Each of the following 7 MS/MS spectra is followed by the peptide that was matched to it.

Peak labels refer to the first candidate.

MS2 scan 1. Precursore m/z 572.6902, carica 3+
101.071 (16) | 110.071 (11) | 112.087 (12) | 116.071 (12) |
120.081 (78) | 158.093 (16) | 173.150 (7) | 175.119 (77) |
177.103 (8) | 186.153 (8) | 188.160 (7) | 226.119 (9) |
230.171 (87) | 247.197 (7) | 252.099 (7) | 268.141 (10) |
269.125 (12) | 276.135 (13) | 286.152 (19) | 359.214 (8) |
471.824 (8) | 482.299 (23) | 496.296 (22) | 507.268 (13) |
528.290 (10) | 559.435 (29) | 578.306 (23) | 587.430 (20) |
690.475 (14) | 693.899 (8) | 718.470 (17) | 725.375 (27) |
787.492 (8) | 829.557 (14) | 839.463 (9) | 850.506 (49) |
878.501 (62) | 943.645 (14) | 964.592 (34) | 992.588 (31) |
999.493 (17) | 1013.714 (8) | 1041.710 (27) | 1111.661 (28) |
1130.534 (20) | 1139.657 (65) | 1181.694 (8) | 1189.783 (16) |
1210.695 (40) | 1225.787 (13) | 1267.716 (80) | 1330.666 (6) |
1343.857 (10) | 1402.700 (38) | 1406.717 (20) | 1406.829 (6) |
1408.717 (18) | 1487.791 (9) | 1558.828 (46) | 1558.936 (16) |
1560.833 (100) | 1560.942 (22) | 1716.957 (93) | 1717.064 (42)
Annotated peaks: tag ion (230.171); Imm-F (120.081); y1 (175.119); b5 (1041.710); y2-NH3 (286.152); Imm-Q (101.071); y1-NH3 (158.093); b3 (829.557); Imm-R-NH3 (112.087); y5 (528.290); b4 2+ (471.824); a5 (1013.714); b1 (359.214)
Leading candidate: [TMT6plex]-ELK[TMT6plex]LVFPGAQR
Reliability: confident
Not ruled out: none close
Modifications: a TMT 6/10/11-plex tag on the N-terminus and a TMT 6/10/11-plex tag on K3
Intensity explained: 24%

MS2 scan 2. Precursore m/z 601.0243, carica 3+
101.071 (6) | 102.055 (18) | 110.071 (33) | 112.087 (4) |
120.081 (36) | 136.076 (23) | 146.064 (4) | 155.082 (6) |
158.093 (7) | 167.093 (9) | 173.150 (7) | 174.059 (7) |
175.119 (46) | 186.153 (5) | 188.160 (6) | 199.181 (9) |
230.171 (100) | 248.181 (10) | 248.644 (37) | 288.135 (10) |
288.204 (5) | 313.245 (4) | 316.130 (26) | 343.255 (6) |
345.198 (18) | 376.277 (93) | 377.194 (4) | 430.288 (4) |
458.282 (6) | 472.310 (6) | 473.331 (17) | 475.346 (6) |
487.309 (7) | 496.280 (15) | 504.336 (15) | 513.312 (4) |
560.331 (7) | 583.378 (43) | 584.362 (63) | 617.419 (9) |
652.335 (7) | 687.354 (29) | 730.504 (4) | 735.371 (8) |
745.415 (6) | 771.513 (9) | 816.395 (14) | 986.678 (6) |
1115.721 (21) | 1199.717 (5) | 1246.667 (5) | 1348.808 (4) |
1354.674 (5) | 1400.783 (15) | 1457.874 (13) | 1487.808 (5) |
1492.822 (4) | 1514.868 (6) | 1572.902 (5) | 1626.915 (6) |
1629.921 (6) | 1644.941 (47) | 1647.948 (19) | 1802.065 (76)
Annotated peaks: tag ion (230.171); y1 (175.119); b4 (687.354); b1 (345.198); Imm-E (102.055); b8 (1400.783); b5 (816.395); y1-NH3 (158.093); b2 (458.282); y2 (288.204); Imm-R-NH3 (112.087); a2 (430.288)
Leading candidate: [TMT6plex]-DLNDEINK[TMT6plex]LLR
Reliability: fairly confident
Not ruled out: none close
Modifications: a TMT 6/10/11-plex tag on the N-terminus and a TMT 6/10/11-plex tag on K8
Intensity explained: 25%

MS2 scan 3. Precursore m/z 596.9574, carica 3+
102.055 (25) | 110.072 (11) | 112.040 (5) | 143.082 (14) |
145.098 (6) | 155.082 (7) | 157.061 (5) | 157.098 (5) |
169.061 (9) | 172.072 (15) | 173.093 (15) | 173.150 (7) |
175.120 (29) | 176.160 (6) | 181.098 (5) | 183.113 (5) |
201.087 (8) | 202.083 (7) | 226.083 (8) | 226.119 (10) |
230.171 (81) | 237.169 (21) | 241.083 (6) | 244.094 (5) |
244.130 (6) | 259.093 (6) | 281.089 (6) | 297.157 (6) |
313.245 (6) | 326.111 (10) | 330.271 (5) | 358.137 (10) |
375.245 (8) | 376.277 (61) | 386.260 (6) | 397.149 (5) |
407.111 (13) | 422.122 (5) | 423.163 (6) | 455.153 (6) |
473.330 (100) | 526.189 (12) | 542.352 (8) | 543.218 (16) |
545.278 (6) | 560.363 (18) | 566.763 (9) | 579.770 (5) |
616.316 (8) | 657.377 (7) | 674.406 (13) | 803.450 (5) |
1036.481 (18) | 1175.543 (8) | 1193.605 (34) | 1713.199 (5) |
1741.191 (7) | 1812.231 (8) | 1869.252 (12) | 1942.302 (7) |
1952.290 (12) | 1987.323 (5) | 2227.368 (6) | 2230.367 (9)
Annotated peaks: y2 (473.330); tag ion (230.171); y1 (376.277); a1 (102.055); y2 2+ (237.169); y3 (560.363); b6 (543.218); y4 (674.406); b6-NH3 (526.189); int. AAT-H2O (226.119); b4 (358.137); b2-H2O (169.061); y3-H2O (542.352); y4-NH3 (657.377); int. AAT (244.130); b5-NH3 (455.153); y5 (803.450)
Leading candidate: [Acetyl]-SGNGNAAATAEENSPK[TMT6plex]
Reliability: fairly confident
Not ruled out: none close
Modifications: acetylation on the N-terminus and a TMT 6/10/11-plex tag on K16
Intensity explained: 50%

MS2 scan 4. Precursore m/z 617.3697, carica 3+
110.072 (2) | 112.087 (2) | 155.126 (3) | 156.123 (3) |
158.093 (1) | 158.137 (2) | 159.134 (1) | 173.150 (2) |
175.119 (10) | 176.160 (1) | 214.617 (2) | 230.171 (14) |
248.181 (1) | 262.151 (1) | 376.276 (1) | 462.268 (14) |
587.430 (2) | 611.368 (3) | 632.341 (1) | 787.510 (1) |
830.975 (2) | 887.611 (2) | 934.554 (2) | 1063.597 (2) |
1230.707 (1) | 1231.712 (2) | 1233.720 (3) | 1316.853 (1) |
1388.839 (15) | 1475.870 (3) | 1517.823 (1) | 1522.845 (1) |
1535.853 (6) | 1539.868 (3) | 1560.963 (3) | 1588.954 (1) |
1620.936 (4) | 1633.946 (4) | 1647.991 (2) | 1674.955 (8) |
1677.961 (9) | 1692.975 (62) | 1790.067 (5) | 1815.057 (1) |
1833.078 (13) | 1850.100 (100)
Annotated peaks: parent (1850.100); b6 (1388.839); tag ion (230.171); y4 (462.268); y1 (175.119); parent-H2O 3+ (611.368); b7 (1475.870); a8 (1560.963); y7 (1063.597); y6 (934.554); b1 (587.430); Imm-R-NH3 (112.087); b8 (1588.954); y9 2+ (632.341); b3 (787.510); y2 (262.151); y1-NH3 (158.093)
Leading candidate: [TMT6plex]-K[TMT6plex]AEEK[TMT6plex]DSLSR
Reliability: confident
Not ruled out: none close
Modifications: a TMT 6/10/11-plex tag on the N-terminus, a TMT 6/10/11-plex tag on K1 and a TMT 6/10/11-plex tag on K5
Intensity explained: 54%

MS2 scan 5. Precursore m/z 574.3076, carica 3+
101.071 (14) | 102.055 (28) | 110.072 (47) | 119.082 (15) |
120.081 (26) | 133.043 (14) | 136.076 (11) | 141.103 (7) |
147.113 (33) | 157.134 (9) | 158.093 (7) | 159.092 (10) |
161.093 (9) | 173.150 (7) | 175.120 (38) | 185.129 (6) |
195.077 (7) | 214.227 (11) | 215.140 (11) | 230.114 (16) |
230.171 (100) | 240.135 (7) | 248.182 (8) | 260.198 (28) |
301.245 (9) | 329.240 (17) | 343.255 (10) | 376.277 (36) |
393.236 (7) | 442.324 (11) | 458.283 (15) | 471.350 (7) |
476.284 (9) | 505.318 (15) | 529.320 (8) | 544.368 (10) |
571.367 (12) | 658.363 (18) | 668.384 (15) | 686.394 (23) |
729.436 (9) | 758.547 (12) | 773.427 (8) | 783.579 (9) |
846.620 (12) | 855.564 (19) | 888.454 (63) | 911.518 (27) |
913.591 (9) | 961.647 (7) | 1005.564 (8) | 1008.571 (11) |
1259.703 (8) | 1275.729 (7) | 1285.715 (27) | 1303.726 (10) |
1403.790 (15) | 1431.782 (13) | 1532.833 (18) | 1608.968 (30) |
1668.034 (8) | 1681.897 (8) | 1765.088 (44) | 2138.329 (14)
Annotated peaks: tag ion (230.171); Imm-E (102.055); b6 (911.518); b10-H2O (1285.715); b4 (658.363); b2 (458.283); a11 (1403.790); Imm-Q (101.071); b11 (1431.782); b7 (1008.571); b1 (343.255); b10 (1303.726); y2 (161.093); b3 (529.320); a10 (1275.729)
Leading candidate: [TMT6plex]-LDAEPRPPPTQEAA
Reliability: fairly confident
Not ruled out: none close
Modifications: a TMT 6/10/11-plex tag on the N-terminus
Intensity explained: 29%

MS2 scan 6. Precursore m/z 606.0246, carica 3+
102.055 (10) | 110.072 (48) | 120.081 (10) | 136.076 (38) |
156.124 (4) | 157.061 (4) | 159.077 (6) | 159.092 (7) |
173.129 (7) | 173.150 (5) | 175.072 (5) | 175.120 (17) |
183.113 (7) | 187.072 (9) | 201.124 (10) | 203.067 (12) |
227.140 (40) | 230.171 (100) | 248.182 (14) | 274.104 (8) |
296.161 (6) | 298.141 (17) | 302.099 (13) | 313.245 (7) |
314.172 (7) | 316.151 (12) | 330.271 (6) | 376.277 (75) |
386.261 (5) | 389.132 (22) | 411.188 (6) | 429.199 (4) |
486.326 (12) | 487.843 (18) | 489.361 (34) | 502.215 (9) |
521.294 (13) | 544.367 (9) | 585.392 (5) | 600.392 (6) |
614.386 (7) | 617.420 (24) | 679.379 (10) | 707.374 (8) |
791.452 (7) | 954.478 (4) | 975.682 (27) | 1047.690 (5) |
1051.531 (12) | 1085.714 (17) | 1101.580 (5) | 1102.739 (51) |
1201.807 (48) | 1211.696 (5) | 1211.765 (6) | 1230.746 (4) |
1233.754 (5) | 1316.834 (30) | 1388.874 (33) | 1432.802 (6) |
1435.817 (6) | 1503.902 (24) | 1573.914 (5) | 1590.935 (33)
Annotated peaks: tag ion (230.171); y1 (376.277); y5 (1102.739); y6 (1201.807); b2 (227.140); y2 (489.361); y7 (1316.834); y3 (617.420); int. SDAD (389.132); y4 2+ (487.843); int. LSD-H2O (298.141); y5-NH3 (1085.714); int. DAD (302.099); int. LSD (316.151); int. SDA (274.104); b3 (314.172); int. QK[TMT6plex]Q (614.386); b4-H2O (411.188); y3-NH3 (600.392); b3-H2O (296.161); int. VQK[TMT6plex] (585.392); b4 (429.199)
Leading candidate: [Acetyl]-ALSDADVQK[TMT6plex]QIK[TMT6plex]
Reliability: confident
Not ruled out: none close
Modifications: acetylation on the N-terminus, a TMT 6/10/11-plex tag on K9 and a TMT 6/10/11-plex tag on K12
Intensity explained: 53%

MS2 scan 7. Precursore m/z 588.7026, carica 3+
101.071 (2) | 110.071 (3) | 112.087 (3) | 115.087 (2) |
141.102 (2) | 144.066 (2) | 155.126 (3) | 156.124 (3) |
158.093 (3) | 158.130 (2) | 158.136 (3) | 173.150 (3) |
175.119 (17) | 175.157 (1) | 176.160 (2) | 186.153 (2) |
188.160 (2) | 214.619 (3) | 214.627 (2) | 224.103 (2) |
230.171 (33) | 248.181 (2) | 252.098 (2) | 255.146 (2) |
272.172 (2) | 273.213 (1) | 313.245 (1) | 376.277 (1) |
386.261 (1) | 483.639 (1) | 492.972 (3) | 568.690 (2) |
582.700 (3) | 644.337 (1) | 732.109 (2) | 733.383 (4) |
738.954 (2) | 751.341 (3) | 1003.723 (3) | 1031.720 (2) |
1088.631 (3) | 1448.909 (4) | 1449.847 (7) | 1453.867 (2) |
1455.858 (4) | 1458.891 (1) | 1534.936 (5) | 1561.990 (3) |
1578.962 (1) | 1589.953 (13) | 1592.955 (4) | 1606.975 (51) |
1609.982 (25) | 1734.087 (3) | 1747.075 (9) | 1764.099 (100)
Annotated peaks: parent (1764.099); tag ion (230.171); y1 (175.119); y7 (733.383); parent-H2O 3+ (582.700); y1-NH3 (158.093); a3 (1003.723); Imm-R-NH3 (112.087); b3 (1031.720); b8 2+ (738.954); b8-H2O (1458.891)
Leading candidate: [TMT6plex]-SK[TMT6plex]K[TMT6plex]PSSSSLR
Reliability: fairly confident
Not ruled out: none close
Modifications: a TMT 6/10/11-plex tag on the N-terminus, a TMT 6/10/11-plex tag on K2 and a TMT 6/10/11-plex tag on K3
Intensity explained: 47%

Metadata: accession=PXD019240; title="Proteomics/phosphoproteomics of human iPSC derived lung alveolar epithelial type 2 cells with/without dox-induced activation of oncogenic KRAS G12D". The analysed material came from Homo sapiens. The peptides come from proteins digested with trypsin. The peptides were measured on Q Exactive HF-X. The peak lists were processed by MaxQuant, which moves fragments of known charge to their 1+ m/z.